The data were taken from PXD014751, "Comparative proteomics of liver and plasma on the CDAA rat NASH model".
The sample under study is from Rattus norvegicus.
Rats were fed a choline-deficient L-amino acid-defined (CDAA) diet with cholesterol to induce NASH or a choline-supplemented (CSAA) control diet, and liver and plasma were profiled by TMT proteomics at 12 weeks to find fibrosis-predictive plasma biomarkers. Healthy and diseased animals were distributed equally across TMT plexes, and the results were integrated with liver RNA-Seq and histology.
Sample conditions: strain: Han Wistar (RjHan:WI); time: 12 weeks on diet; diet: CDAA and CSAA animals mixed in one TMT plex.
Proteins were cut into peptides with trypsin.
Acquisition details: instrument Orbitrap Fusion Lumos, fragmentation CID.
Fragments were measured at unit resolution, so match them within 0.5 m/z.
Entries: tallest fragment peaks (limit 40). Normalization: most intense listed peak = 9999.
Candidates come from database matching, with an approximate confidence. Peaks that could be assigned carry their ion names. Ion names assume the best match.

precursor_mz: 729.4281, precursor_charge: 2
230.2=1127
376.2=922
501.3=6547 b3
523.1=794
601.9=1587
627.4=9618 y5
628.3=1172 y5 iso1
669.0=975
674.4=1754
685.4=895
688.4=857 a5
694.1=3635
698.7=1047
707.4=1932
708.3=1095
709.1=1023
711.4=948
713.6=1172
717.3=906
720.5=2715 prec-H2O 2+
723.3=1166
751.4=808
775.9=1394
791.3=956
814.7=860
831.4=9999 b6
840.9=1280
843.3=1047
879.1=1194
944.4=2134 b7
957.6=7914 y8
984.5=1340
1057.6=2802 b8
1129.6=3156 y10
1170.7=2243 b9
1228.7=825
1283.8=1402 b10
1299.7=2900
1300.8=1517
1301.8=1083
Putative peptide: [TMT6plex]-VGDNTDLIILR (almost certain, 99%)
Formula: C61[13C]4H113N16[15N]O20; Theoretical neutral mass: 1456.8452 Da; Share of listed intensity explained: 58%; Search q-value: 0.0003; Protein's organism: Rattus norvegicus; Observed mass: 1456.842 Da; Order not shown by the fragments: G2-D3, N4-D6